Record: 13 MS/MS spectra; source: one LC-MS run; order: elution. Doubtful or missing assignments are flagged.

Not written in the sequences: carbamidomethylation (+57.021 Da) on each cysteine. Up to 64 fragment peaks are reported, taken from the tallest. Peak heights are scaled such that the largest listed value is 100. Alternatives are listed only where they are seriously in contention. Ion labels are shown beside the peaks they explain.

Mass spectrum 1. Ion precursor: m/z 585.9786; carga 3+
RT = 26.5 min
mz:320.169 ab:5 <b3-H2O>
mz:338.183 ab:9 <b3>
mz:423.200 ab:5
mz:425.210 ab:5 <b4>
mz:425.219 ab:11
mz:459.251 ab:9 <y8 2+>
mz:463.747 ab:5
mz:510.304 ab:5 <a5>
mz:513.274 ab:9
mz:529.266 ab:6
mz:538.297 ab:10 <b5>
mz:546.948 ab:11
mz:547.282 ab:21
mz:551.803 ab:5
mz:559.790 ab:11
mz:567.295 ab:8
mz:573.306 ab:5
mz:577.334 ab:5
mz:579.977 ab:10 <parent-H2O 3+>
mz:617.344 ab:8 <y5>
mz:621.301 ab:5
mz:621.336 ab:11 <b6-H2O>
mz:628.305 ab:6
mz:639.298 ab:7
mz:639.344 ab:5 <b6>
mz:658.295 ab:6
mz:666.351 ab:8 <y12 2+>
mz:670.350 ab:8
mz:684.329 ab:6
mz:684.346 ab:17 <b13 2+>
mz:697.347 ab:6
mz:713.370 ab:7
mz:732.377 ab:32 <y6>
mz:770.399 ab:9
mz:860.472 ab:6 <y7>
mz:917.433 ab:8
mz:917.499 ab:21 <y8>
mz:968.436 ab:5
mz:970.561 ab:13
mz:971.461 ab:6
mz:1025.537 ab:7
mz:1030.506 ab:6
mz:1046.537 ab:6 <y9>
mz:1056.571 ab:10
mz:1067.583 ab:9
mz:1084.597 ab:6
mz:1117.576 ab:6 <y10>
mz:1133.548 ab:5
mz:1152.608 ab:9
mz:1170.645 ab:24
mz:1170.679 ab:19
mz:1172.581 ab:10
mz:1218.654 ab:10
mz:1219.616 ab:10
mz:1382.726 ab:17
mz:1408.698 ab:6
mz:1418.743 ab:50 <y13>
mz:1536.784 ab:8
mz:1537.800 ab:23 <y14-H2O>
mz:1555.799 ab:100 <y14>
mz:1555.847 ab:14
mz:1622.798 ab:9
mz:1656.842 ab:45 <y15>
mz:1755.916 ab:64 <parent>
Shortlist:
1. VTHSLTAQ(+0.98)GKDDLIEK | 99%
Molecular formula: C75H126N20O28
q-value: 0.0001
Residues the ladder does not order: D12-L13, I14-K16

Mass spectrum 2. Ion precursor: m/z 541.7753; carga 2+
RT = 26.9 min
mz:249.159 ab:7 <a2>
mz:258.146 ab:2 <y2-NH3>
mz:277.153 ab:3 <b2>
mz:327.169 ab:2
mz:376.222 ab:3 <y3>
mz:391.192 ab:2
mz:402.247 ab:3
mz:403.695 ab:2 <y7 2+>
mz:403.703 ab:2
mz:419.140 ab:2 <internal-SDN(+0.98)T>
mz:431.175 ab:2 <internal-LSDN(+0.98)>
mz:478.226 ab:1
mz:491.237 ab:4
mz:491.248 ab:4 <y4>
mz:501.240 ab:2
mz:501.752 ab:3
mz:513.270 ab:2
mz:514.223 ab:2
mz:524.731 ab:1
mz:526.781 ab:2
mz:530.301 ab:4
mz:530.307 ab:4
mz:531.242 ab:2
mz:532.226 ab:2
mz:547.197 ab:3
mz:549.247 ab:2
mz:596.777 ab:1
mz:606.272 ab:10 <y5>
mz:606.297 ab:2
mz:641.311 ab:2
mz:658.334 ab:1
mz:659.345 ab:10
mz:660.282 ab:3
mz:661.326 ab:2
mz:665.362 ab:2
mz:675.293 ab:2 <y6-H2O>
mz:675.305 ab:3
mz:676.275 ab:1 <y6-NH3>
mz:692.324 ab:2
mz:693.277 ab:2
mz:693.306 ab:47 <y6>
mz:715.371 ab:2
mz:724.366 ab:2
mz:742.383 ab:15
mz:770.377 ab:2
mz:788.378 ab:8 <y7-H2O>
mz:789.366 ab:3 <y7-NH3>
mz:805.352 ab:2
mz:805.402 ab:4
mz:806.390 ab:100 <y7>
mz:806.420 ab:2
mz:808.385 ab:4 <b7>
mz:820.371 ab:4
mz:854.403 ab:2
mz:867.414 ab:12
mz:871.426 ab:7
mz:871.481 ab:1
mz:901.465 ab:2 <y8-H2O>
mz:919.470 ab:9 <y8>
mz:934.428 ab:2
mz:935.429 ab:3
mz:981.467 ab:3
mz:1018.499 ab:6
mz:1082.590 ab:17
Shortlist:
1. YILSDN(+0.98)TQK | 95%
Molecular formula: C47H75N11O18
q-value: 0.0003
Residues the ladder does not order: Q8-K9

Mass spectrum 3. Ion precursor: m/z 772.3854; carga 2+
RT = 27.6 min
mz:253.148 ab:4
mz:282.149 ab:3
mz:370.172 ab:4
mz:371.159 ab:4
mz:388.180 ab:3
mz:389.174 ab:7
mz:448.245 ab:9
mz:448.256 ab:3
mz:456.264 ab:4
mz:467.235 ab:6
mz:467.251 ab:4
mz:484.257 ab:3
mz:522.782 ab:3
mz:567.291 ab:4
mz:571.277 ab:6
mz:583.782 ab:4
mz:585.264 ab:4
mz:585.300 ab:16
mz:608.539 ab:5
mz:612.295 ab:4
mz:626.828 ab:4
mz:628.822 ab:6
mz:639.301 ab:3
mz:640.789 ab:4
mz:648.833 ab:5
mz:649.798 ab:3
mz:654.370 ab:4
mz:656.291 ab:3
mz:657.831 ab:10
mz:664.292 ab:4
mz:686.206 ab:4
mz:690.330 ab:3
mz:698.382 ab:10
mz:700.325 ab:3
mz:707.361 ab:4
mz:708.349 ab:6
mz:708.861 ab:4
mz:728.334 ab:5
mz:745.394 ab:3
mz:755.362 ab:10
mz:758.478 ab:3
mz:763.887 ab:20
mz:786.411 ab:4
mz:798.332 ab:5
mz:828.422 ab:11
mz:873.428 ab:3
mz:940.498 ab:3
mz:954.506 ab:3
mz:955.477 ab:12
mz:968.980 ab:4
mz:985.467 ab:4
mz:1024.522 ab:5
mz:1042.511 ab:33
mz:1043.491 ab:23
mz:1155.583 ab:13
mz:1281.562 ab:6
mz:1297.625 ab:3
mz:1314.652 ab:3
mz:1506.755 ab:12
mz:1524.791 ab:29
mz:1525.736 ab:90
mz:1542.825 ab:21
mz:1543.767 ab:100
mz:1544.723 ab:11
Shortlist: none found

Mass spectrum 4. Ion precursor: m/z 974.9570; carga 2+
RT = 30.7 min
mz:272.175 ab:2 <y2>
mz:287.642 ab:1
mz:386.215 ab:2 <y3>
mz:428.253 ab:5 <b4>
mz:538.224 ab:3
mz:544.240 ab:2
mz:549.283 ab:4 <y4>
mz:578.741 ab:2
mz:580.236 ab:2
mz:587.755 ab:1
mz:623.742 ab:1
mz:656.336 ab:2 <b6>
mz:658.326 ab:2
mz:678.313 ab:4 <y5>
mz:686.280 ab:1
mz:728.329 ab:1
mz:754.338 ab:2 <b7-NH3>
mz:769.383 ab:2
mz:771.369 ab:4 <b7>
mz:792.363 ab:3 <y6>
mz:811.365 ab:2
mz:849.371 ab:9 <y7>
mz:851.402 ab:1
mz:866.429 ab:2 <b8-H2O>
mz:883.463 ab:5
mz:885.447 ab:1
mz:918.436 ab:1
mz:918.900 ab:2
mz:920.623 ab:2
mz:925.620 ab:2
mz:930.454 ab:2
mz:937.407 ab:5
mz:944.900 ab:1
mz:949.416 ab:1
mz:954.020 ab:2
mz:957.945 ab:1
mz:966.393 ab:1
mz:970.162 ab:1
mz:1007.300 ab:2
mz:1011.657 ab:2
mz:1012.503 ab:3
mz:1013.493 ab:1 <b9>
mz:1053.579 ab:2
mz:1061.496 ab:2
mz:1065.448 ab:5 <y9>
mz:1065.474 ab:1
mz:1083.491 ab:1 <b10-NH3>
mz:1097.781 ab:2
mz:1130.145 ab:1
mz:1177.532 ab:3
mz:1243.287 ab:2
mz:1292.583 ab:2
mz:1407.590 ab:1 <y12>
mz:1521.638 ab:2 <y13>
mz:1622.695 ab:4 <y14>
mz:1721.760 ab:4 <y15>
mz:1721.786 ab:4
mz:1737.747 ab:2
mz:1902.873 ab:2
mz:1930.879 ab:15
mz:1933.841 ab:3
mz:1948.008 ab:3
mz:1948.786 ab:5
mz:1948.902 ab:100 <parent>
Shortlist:
1. INVTNNN(+0.98)LESGNEYNPR | 45%
2. INVTNN(+0.98)NLESGNEYNPR | 30%
3. INVTN(+0.98)NNLESGNEYNPR | 20%

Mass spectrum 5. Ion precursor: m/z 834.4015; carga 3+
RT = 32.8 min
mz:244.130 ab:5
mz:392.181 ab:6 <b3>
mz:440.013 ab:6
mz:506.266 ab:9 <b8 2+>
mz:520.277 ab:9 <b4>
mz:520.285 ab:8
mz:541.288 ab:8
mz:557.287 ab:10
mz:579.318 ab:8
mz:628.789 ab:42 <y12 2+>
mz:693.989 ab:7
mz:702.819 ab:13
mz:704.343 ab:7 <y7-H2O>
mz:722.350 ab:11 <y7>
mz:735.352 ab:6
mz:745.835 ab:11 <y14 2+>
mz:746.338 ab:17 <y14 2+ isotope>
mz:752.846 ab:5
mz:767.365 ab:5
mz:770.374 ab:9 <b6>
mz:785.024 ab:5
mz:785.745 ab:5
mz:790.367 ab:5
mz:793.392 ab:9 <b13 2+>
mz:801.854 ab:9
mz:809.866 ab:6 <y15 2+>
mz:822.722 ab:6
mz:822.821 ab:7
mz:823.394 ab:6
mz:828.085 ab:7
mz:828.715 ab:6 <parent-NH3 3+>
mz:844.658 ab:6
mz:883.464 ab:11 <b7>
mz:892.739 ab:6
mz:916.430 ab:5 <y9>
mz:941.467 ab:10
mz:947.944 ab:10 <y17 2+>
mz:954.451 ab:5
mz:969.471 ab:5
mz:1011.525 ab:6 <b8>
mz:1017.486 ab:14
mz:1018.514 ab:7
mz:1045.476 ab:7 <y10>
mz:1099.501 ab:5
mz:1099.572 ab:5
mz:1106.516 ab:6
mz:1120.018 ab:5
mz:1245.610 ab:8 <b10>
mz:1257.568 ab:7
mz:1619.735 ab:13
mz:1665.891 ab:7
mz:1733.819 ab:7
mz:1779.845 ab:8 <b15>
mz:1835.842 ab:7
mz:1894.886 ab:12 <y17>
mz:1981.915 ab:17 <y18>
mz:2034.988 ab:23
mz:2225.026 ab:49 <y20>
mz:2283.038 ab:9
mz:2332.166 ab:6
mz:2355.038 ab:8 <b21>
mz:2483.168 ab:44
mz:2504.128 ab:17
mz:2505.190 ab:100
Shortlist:
1. YIDKSYIQSFPNQ(+0.98)GHTMNASAK | 95%
Molecular formula: C110H165N29O36S
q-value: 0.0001
Residues the ladder does not order: Y1-I2, S9-F10, P11-N12, G14-H15, T16-A21

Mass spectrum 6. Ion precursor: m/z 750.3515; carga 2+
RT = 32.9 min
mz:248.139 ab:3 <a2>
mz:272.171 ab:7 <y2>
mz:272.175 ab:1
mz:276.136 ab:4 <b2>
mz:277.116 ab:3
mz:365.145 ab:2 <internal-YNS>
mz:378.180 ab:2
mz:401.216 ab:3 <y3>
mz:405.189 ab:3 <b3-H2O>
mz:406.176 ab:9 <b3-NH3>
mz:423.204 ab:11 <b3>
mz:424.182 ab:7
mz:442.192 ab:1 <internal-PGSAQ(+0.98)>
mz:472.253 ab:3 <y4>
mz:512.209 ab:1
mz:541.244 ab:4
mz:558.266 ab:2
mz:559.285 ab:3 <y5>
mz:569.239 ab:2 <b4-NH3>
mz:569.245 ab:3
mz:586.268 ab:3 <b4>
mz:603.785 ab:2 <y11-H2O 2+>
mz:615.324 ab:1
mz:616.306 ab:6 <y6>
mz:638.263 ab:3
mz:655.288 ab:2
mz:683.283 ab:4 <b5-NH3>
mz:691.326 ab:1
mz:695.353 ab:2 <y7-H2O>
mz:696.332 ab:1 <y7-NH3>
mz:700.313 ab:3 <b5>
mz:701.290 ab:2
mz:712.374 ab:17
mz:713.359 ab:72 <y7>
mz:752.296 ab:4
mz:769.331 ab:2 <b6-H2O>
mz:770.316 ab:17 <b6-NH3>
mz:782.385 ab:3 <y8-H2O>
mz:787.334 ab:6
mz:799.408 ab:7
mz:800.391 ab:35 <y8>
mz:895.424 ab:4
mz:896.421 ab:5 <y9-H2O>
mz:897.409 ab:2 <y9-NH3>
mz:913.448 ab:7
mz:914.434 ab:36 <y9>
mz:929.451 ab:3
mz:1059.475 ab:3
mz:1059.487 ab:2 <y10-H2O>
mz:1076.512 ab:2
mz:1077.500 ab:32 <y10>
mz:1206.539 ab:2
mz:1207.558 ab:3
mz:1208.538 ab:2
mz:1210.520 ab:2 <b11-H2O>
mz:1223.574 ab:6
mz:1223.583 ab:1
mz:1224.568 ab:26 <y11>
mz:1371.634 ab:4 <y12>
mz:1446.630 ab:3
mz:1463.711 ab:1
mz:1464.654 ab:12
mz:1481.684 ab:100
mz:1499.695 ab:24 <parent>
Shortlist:
1. QFFYNSPGSAQ(+0.98)PR | 99%
Molecular formula: C68H94N18O21
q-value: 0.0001
Residues the ladder does not order: P12-R13

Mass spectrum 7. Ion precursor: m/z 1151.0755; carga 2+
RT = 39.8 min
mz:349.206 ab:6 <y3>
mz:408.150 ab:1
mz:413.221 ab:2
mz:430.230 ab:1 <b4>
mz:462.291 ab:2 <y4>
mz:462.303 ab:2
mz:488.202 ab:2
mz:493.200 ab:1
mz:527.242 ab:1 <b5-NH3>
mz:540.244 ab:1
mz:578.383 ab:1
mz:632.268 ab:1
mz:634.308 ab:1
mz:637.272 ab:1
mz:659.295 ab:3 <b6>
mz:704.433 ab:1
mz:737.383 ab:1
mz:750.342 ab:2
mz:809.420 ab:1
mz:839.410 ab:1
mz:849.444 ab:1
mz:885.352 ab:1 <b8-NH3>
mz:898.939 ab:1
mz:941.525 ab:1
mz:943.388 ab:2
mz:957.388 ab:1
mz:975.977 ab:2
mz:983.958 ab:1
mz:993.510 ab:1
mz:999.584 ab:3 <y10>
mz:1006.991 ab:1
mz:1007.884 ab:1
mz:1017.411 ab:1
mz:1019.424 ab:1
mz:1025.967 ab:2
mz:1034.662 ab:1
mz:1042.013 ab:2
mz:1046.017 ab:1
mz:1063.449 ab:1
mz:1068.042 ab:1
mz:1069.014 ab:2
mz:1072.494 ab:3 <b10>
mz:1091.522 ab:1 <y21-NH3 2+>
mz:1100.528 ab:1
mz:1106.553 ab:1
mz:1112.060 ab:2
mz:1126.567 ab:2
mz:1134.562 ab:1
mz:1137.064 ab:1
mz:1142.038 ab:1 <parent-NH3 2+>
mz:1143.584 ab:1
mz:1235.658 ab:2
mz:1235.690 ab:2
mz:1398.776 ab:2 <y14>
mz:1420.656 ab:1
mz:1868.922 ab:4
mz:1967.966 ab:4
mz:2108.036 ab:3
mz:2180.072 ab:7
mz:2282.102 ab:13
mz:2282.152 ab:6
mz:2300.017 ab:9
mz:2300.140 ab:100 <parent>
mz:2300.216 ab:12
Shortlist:
1. TNTINDENGIN(+0.98)NGPAAQLITTK as its M+1 isotope | 35%
2. TNTINDEN(+0.98)GINN(+0.98)GPAAQLITTK | 30%
3. TNTINDEN(+0.98)GINNGPAAQLITTK as its M+1 isotope | 10%
4. TNTINDENGIN(+0.98)N(+0.98)GPAAQLITTK | 5%
5. other | 20%

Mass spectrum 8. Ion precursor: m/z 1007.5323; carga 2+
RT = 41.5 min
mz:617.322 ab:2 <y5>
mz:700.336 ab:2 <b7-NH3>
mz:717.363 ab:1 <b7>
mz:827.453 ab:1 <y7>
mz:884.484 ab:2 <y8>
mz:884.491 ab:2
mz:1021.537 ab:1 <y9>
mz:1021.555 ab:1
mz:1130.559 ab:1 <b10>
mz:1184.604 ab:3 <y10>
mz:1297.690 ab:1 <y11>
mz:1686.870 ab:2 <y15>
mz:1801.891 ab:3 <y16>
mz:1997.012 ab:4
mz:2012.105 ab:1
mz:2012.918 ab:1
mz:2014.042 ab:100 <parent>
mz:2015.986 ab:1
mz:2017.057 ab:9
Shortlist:
1. VIDNGFAIYHGPINQ(+0.98)NLK | 40%
2. VIDNGFAIYHGPINQN(+0.98)LK | 25%
3. VIDNGFAIYHGPIN(+0.98)QNLK | 25%

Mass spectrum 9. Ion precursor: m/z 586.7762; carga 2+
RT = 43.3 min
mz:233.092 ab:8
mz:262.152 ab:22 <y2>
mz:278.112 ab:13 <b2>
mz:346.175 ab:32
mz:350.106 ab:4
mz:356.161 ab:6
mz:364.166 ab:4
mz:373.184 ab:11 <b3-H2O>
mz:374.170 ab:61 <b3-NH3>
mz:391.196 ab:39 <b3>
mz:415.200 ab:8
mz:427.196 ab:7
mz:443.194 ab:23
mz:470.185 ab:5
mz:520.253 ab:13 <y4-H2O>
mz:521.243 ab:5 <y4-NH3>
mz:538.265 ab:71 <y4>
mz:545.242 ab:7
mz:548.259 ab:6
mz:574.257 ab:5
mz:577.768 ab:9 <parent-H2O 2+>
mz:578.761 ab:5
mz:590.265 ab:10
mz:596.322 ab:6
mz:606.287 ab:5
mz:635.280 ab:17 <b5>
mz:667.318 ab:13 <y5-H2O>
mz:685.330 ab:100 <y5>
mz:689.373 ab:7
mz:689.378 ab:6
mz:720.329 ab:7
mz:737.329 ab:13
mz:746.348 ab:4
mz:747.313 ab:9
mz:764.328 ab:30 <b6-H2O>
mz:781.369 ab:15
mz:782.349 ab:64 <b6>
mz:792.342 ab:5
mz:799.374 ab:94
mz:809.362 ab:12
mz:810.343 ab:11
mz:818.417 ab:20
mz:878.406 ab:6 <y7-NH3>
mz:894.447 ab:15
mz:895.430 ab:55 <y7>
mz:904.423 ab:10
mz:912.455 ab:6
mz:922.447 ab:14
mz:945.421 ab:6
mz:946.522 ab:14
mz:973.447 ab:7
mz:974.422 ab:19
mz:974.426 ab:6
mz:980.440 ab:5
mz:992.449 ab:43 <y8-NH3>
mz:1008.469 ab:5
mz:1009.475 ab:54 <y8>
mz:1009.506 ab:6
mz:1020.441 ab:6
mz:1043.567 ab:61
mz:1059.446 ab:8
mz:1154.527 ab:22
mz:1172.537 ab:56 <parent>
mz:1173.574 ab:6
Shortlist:
1. YNIN(-17.03)FFESR | 55%
2. other | 45%

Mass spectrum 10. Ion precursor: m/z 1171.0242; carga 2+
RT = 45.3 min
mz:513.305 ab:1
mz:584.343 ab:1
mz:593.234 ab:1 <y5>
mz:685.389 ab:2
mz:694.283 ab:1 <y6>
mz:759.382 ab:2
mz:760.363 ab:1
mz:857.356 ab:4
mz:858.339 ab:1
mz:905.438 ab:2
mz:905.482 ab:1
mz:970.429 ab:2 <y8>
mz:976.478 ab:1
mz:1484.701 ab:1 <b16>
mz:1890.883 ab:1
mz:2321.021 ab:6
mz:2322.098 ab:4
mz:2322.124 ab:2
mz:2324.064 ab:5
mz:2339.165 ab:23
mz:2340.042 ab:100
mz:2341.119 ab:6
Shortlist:
1. TGSFGSSASNFGSALIYTCGNN(+0.98)K | 30%
2. TGSFGSSASNFGSALIYTCGN(+0.98)NK | 25%
3. other | 45%

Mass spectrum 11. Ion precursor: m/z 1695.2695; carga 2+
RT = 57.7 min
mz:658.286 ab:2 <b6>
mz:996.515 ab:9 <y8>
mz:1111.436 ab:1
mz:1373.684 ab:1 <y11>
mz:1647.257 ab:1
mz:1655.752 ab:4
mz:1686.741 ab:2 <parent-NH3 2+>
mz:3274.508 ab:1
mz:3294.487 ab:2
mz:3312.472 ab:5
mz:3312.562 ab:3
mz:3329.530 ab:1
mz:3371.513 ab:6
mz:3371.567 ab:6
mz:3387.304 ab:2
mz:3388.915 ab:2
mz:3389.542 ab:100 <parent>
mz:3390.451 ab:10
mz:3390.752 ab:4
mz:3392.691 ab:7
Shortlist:
1. ETQNANWTN(+0.98)FYSNIQGFN(+0.98)YVPGYEYVLR | 15%
2. ETQNANWTNFYSNIQ(+0.98)GFN(+0.98)YVPGYEYVLR | 15%
3. ETQNANWTNFYSN(+0.98)IQGFN(+0.98)YVPGYEYVLR | 15%
4. ETQNANWTNFYSNIQGFN(+0.98)YVPGYEYVLR as its M+1 isotope | 5%
5. other | 50%

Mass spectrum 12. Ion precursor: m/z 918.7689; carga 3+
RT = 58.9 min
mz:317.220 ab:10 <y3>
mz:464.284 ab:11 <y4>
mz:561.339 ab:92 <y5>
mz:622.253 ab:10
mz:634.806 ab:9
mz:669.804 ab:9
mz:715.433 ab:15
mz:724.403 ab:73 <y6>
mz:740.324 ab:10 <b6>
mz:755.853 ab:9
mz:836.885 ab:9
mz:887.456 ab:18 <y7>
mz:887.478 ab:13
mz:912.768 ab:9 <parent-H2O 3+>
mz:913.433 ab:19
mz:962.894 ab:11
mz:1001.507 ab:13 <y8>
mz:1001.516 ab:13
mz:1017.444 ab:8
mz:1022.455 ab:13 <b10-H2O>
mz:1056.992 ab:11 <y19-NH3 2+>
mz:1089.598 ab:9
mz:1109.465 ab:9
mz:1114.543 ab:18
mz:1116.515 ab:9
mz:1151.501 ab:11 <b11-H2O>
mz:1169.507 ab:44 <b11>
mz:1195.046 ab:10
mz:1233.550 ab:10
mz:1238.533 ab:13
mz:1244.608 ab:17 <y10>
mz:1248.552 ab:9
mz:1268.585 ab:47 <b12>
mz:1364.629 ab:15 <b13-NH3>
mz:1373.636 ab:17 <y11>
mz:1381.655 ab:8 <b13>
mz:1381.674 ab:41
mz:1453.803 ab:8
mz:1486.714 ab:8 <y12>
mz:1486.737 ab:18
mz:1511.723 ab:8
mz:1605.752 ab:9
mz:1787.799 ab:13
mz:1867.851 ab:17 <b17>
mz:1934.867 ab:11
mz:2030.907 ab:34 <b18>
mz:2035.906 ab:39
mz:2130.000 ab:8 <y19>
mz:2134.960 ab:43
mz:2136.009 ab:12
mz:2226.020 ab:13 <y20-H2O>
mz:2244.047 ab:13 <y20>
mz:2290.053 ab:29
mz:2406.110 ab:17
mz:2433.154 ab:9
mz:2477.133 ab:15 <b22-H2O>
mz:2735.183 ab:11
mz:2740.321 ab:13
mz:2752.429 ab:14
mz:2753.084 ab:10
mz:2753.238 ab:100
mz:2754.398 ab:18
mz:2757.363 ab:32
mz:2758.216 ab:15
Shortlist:
1. LSYFNN(+0.98)GSGVEVLEENNYYPFGLK | 90%
2. LSYFN(+0.98)NGSGVEVLEENNYYPFGLK | 5%
Molecular formula: C127H180N28O41
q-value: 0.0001
Residues the ladder does not order: L1-F4, G7-E11, E15-N16, G22-K24

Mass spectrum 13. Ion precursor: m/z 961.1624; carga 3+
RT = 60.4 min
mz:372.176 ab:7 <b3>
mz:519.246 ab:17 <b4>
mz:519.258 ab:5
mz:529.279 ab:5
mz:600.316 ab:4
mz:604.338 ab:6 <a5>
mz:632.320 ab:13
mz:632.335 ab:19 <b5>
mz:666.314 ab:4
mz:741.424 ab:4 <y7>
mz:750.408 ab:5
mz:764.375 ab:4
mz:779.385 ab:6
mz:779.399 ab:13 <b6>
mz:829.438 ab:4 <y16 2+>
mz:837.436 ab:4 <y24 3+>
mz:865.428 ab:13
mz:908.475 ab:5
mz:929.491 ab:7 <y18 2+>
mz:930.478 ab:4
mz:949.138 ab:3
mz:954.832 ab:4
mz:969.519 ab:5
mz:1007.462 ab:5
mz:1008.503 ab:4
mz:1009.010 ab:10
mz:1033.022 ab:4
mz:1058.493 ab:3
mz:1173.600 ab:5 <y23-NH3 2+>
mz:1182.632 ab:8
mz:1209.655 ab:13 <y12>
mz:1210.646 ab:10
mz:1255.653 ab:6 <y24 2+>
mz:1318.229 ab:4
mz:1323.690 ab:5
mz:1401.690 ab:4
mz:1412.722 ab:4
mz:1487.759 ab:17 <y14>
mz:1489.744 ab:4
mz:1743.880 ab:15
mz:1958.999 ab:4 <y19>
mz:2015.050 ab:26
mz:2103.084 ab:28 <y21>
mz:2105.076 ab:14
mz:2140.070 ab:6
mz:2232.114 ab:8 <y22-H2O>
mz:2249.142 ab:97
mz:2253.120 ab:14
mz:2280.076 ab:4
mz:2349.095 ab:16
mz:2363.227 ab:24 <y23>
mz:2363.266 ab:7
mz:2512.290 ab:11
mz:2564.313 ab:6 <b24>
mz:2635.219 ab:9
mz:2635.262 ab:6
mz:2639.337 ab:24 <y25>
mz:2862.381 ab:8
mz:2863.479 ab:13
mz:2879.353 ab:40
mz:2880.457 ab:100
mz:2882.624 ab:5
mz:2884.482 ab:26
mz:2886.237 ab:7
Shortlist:
1. LEEFIFSGTISGIYDPN(+0.98)GKAPVNINGK | 75%
2. other | 25%

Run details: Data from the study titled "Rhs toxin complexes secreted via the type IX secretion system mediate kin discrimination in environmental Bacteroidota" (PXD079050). Sample organism: Chryseobacterium nematophagum. Recorded for this sample: material: culture supernatant (secreted proteins); genotype: wild type; time: overnight culture; extract: TCA precipitation. The protease here was trypsin. Instrument for these spectra: timsTOF HT.